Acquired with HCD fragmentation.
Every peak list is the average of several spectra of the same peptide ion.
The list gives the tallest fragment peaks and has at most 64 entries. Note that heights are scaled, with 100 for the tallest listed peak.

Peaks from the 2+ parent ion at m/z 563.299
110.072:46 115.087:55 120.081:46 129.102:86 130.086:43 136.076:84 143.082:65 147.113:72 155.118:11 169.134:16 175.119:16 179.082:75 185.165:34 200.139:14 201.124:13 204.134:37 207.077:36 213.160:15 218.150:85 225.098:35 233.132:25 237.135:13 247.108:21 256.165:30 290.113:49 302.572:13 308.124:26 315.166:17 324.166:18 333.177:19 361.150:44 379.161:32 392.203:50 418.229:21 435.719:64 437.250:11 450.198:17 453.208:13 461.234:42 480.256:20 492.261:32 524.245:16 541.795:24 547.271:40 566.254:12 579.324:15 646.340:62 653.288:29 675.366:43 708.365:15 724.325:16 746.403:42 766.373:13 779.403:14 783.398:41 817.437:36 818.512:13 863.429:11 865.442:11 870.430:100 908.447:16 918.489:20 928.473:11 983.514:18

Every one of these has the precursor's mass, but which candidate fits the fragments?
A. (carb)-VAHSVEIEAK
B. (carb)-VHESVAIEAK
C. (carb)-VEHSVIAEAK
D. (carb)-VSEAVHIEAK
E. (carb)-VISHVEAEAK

E: (carb)-VISHVEAEAK. Per candidate, the matched b and y ions number 7 for A, 7 for B, 9 for C, 7 for D and 18 for E.

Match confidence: 99%
Fragment matches:
ion	m/z
imm. H	110.072
a1	115.087
y1-H2O	129.102
y1-NH3	130.086
b1	143.082
y1	147.113
y2-H2O	200.139
y2-NH3	201.124
y2	218.150
internal-SH	225.098
internal-HV	237.135
b2	256.165
internal-SHV	324.166
y7++	392.203
y4	418.229
y8++	435.719
internal-ISHV	437.250
internal-SHVE	453.208
b4	480.256
y9++	492.261
y5	547.271
b5	579.324
y6	646.340
b6	708.365
y7-NH3	766.373
b7	779.403
y7	783.398
y8	870.430
b8	908.447
y9	983.514